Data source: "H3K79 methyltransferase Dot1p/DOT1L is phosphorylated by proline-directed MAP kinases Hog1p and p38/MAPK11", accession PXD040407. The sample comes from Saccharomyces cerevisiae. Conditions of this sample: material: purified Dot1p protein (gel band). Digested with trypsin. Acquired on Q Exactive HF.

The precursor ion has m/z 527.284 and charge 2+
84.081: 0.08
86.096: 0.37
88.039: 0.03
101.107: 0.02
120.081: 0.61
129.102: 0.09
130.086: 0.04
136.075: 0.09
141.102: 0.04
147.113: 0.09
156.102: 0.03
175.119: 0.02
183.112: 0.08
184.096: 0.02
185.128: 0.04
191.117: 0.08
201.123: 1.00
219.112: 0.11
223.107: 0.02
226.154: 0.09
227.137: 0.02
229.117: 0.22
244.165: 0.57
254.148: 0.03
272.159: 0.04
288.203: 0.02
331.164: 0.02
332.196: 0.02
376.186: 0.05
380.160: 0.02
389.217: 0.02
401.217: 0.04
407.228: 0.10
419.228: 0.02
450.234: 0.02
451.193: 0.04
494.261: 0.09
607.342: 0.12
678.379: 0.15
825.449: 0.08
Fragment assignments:
y1 +K: 147.11
y2 +P: 244.17
y3 +Y: 407.23
y4 +S: 494.26
y5 +L: 607.34
y6 +A: 678.38
y7 +F: 825.45
b2 +DL: 229.12
b3 +F: 376.19
y1-H2O: 129.10
y1-NH3: 130.09
y2-H2O: 226.15
y2-NH3: 227.14
y3-H2O: 389.22
a1: 88.04
a2: 201.12
internal-AL: 185.13
internal-FA-CO: 191.12
internal-FA: 219.11
internal-ALS-H2O: 254.15
internal-ALS: 272.16
internal-LFA: 332.20
internal-FALS: 419.23
immonium K-NH3: 84.08
immonium L/I: 86.10
immonium K: 101.11
immonium F: 120.08
immonium Y: 136.08
Suggested sequence: DLFALSYPK
Assignment confidence: firm, 99%
Modifications: none; Molecular formula: C51H76N10O14; Calculated mass: 1052.5542 Da; Intensity explained: 92%; Precursor neutral mass: 1052.553 Da